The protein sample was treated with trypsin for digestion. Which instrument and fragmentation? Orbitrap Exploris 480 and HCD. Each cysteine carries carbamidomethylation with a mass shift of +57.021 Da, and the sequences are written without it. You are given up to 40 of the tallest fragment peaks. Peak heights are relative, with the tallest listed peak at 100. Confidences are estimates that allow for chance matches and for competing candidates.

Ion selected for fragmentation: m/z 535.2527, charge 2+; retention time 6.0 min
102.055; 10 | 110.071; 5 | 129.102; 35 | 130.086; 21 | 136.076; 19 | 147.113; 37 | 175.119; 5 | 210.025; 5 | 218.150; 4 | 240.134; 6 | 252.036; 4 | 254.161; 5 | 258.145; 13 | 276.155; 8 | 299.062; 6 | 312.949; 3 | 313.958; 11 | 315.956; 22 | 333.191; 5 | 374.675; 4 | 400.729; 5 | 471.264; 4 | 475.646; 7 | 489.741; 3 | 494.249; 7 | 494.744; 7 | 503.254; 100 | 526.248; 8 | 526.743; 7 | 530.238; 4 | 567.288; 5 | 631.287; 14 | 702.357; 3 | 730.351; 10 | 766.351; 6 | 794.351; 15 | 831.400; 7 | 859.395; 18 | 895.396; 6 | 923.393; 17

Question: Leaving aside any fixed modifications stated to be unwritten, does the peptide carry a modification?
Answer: Yes, record oxidation on M4.

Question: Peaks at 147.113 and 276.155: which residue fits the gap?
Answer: The gap is 129.042, which matches glutamate (E), residue mass 129.043.

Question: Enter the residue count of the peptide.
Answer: Peptide length = 8 residues.

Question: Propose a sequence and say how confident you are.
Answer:
1. RPEM[Oxidation]TYEK, 99%

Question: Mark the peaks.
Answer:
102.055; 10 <immonium E> | 110.071; 5 <?> | 129.102; 35 <y1-H2O> | 130.086; 21 <y1-NH3> | 136.076; 19 <immonium Y> | 147.113; 37 <y1> | 175.119; 5 <?> | 210.025; 5 <?> | 218.150; 4 <?> | 240.134; 6 <?> | 252.036; 4 <?> | 254.161; 5 <b2> | 258.145; 13 <y2-H2O> | 276.155; 8 <y2> | 299.062; 6 <?> | 312.949; 3 <?> | 313.958; 11 <?> | 315.956; 22 <?> | 333.191; 5 <?> | 374.675; 4 <?> | 400.729; 5 <?> | 471.264; 4 <?> | 475.646; 7 <?> | 489.741; 3 <?> | 494.249; 7 <?> | 494.744; 7 <?> | 503.254; 100 <precursor-CH4SO++> | 526.248; 8 <precursor-H2O++> | 526.743; 7 <precursor-NH3++> | 530.238; 4 <b4> | 567.288; 5 <b5-CH4SO> | 631.287; 14 <b5> | 702.357; 3 <?> | 730.351; 10 <b6-CH4SO> | 766.351; 6 <a6> | 794.351; 15 <b6> | 831.400; 7 <?> | 859.395; 18 <b7-CH4SO> | 895.396; 6 <a7> | 923.393; 17 <b7>

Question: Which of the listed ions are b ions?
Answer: b2, b4, b5, b6 and b7.